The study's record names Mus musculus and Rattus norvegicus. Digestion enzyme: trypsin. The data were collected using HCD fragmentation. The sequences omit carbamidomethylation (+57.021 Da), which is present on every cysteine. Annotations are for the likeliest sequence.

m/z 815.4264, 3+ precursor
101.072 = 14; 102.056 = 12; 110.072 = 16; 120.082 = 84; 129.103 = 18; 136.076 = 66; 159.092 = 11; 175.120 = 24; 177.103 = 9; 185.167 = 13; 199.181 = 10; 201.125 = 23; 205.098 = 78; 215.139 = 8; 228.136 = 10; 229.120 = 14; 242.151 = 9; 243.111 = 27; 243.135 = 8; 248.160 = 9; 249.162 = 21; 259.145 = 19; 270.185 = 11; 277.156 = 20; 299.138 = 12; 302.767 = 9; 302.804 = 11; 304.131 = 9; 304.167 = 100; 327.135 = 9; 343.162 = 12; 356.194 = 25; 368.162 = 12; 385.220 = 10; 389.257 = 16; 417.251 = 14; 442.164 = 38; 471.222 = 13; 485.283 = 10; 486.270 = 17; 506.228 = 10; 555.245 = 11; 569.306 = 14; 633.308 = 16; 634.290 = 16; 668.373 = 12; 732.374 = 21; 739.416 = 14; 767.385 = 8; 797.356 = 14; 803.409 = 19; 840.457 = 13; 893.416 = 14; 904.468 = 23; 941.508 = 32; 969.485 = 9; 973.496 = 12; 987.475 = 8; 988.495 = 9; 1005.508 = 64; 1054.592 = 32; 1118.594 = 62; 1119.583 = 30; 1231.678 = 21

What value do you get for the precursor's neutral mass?
Applying (m/z − 1.00728) × 3 yields 2443.257 Da.

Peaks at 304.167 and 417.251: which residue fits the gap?
Subtraction gives 113.084, which matches the residue mass of leucine or isoleucine (L/I) (113.084).

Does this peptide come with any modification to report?
Yes, the peptide is modified: oxidation on M17.

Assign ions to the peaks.
248.160 [y2 +TK]; 385.220 [y3 +H]; 486.270 [y4 +T]; 633.308 [y5 +M(+15.99)]; 732.374 [y6 +V]; 803.409 [y7 +A]; 904.468 [y8 +T]; 1005.508 [y9 +T]; 1118.594 [y10 +I]; 1231.678 [y11 +I]; 205.098 [b2 +FG]; 304.167 [b3 +V]; 417.251 [b4 +I]; 129.103 [y1-H2O]; 569.306 [y5-CH4SO]; 668.373 [y6-CH4SO]; 739.416 [y7-CH4SO]; 840.457 [y8-CH4SO]; 941.508 [y9-CH4SO]; 1054.592 [y10-CH4SO]; 177.103 [a2]; 389.257 [a4]; 201.125 [internal DI-CO]; 215.139 [internal IT]; 228.136 [internal IN]; 229.120 [internal DI]; 242.151 [internal QI]; 243.111 [internal NQ]; 249.162 [internal IY-CO]; 270.185 [internal GVI]; 277.156 [internal IY]; 299.138 [internal YY-CO]; 327.135 [internal YY]; 343.162 [internal DIN]; 356.194 [internal INQ]; 442.164 [internal YYD]; 471.222 [internal DINQ]; 506.228 [internal YDIN]; 555.245 [internal IYYD]; 101.072 [imm. Q]; 110.072 [imm. H]; 120.082 [imm. F]; 136.076 [imm. Y]

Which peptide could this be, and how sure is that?
1) FGVIYYDINQIITTAVM(+15.99)THTK (confident)

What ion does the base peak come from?
The signal at m/z 304.167 corresponds to b3, namely the first 3 residues (FGV), charge 1+.

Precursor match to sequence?
Theoretical m/z 815.4225; mass error +4.8 ppm.